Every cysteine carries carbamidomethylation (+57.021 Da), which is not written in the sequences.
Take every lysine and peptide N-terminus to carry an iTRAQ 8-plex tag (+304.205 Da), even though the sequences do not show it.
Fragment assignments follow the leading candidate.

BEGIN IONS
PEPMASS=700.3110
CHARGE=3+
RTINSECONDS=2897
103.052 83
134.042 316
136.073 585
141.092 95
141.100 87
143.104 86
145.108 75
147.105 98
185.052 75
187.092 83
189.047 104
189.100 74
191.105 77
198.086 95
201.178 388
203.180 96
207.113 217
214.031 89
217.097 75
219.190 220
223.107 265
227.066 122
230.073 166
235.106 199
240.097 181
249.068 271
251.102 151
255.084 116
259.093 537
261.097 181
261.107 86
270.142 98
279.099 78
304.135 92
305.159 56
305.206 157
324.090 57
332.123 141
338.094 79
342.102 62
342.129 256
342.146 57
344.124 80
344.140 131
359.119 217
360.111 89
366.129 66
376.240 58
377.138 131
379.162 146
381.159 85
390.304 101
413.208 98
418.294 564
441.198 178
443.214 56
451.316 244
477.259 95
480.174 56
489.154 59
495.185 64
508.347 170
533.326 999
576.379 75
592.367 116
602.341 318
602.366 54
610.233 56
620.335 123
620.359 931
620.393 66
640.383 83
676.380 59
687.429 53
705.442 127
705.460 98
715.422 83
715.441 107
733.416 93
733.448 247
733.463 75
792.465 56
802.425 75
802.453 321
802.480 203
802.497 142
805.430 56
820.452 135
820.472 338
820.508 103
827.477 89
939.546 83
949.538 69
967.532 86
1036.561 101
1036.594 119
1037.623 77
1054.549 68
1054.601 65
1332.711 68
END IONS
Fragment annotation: y_2 +DD at 249.068, b_1 +L at 418.294, b_2 +D at 533.326, b_3 +S at 620.359, b_4 +L at 733.448, b_5 +S at 820.472, b_6 +F at 967.532, y_3-H2O at 360.111, y_4-H2O at 489.154, b_3-H2O at 602.341, b_4-H2O at 715.422, b_5-H2O at 802.453, b_6-H2O at 949.538, b_7-H2O at 1036.561, a_1 at 390.304, a_3 at 592.367, a_4 at 705.442, a_6 at 939.546, imm Y at 136.073
Match: LDSLSFSYNNFEEDD
Certainty: very high
Mods: only the fixed ones | Molecular formula: C85[13C]7H131N20[15N]O35 | Calculated monoisotopic mass: 2097.9322 Da | Precursor error: -10.0 ppm | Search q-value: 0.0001 | Taxon: Arachis hypogaea | Precursor neutral mass: 2097.911 Da | Residues the ladder does not order: S7-E13

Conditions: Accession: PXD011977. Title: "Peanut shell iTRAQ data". Derived from Arachis hypogaea. The sample: run type: fraction series; material: shell; extract: high-pH reversed-phase peptide fraction; itraq channels: mixed treatment conditions. Peptides were generated by digestion with trypsin. The instrument in this experiment was TripleTOF 5600.